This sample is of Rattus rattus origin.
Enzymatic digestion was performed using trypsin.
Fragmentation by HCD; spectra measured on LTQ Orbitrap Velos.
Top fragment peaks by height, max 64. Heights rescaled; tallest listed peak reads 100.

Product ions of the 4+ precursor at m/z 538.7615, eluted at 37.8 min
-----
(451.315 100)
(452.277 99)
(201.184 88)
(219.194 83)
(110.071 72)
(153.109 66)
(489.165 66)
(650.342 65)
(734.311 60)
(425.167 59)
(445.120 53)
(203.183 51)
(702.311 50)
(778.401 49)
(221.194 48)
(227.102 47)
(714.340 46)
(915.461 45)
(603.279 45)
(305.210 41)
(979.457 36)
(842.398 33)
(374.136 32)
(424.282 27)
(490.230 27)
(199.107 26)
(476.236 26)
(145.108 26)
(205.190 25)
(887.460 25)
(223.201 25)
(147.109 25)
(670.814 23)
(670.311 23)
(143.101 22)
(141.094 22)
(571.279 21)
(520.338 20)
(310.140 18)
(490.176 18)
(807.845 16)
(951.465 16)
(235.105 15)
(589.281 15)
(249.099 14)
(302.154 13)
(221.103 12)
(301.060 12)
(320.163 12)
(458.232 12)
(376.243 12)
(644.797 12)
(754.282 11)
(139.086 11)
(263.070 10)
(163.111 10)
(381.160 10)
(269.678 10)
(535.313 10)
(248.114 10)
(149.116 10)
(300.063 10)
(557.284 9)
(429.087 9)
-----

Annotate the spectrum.
y1 (451.315), y2++ (269.678), b1 (452.277), b3 (714.340), b4 (842.398), b5 (979.457), b5++ (490.230), b7++ (603.279), b9++ (734.311), b10++ (807.845), y2-H2O (520.338), b2-CH4SO (535.313), b3-CH4SO (650.342), b4-CH4SO (778.401), b5-CH4SO (915.461), a1 (424.282), a5 (951.465), int PEM[Oxidation] (374.136), int PEM[Oxidation]D (489.165), imm. H (110.071), cleaved tag (305.210), int PEM[Oxidation]D isotope (490.176)

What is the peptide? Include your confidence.
[iTRAQ8plex]-FM[Oxidation]DQHPEM[Oxidation]DFSK[iTRAQ8plex]
Conf.: secure, 99%
Other contenders: none

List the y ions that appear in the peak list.
y1 and y2.